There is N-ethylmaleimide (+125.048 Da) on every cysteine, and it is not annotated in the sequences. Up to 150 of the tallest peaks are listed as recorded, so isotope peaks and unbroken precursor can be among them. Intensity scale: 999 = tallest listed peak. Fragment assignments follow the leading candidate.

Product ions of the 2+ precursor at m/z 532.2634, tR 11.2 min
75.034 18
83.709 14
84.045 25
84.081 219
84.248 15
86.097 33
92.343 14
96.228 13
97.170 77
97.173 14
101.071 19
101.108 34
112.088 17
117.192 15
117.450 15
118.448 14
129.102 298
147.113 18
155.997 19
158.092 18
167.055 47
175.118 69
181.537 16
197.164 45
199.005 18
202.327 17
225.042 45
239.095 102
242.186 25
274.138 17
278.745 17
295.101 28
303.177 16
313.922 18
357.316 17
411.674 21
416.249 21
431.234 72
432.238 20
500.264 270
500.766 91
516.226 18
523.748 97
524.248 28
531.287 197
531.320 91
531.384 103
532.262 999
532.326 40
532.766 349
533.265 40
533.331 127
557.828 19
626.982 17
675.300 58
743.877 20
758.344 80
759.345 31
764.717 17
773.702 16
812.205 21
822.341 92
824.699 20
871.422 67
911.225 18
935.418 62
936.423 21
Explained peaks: 532.262: p^2+; 532.766: p^2+ 13C; 500.264: p-CH4SO^2+; 84.081: immonium K-NH3; 523.748: p-NH3^2+; 822.341: y6; 500.766: p-CH4SO^2+ 13C; 758.344: y6-CH4SO; 431.234: y3; 175.118: y1; 871.422: y7-CH4SO; 935.418: y7; 675.300: y5; 533.265: p^2+ 13C2; 101.108: a1; 86.097: immonium L/I; 759.345: y6-CH4SO 13C; 524.248: p-NH3^2+ 13C; 242.186: b2; 84.045: immonium E-H2O; 936.423: y7 13C; 411.674: y6^2+; 432.238: y3 13C; 101.071: immonium Q; 158.092: y1-NH3; 112.088: immonium R-NH3; 303.177: y2
Call: KIM(ox)EDQQR (99%)
Intensity explained: 63% | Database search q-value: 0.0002 | Residues the ladder does not order: E4-D5

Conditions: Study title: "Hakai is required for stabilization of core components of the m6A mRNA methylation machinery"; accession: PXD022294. This sample is of Drosophila melanogaster origin. The sample: strain: S2R+; material: cells; genotype: control knockdown (lacZ dsRNA). Protein digestion was performed with trypsin. Which instrument and fragmentation? Q Exactive Plus and HCD.